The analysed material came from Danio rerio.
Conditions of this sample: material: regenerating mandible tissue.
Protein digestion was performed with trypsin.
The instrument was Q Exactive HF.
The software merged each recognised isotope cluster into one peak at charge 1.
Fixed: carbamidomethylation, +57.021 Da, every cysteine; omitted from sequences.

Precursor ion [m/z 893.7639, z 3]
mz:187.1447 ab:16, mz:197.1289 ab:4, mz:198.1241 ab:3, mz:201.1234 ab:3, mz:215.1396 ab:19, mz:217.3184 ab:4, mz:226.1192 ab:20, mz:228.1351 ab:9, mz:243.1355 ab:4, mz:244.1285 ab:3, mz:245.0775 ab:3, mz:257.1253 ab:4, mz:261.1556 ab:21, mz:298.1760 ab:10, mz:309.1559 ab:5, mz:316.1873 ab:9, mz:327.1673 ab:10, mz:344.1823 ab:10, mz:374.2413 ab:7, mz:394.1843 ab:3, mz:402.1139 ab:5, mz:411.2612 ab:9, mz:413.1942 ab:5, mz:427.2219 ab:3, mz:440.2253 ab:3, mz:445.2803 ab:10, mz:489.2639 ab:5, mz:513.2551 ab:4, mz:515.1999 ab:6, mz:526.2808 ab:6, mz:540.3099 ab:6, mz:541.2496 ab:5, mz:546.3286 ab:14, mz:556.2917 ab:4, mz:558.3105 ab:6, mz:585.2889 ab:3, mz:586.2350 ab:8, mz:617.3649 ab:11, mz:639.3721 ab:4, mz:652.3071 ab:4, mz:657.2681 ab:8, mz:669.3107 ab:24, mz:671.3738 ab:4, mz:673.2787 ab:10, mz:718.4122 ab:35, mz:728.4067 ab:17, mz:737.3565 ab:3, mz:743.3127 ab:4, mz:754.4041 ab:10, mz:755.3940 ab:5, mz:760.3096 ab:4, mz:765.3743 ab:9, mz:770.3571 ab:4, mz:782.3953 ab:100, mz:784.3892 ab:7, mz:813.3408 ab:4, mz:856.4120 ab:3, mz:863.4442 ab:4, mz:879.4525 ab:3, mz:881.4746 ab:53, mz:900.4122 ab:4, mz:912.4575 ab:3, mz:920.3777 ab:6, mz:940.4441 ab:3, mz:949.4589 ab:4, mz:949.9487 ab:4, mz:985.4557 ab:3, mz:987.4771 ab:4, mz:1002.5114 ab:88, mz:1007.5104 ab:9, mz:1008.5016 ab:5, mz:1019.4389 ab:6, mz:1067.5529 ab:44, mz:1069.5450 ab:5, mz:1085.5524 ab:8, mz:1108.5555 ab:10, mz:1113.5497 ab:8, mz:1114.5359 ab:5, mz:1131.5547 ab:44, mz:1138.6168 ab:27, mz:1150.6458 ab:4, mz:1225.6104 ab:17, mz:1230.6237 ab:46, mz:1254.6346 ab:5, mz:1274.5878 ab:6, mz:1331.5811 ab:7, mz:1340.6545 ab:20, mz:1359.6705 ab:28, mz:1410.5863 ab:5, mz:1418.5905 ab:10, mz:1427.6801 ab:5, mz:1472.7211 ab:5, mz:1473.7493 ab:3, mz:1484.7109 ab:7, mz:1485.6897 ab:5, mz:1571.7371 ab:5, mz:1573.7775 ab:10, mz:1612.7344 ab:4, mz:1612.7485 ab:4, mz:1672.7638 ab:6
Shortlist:
1. GQAHFQIPQTSGSDSAWYTATAINK | 0.99
Modified residues: none; Molecular formula: C118H175N33O39; Calculated monoisotopic mass: 2678.2725 Da; Precursor mass error: -1.0 ppm; Explained intensity: 47%; Cleavages seen: 20 of 24; Neutral mass: 2678.270 Da
Annotation: 782.40 (b7), 881.47 (y8), 1067.55 (y9), 718.41 (y7), 669.31 (b6), 261.16 (y2), 1340.65 (y12), 226.12 (internal PQ), 1225.61 (y11), 546.33 (y5), 617.36 (y6), 1108.56 (b10), 445.28 (y4), 327.17 (internal PQT), 754.40 (a7), 765.37 (b7-NH3), 1007.51 (b9), 228.14 (internal IN), 374.24 (y3), 1484.71 (y14), 1672.76 (y16), 526.28 (internal HFQI), 541.25 (b5), 1427.68 (y13), 309.16 (internal PQT-H2O), 413.19 (internal HFQ), 1571.74 (y15), 513.26 (a5), 1612.73 (b16), 949.46 (y18++), 257.13 (b3), 244.13 (y2-NH3), 940.44 (y18-H2O++), 394.18 (b4), 440.23 (b8++), 198.12 (internal PQ-CO), 879.45 (b8)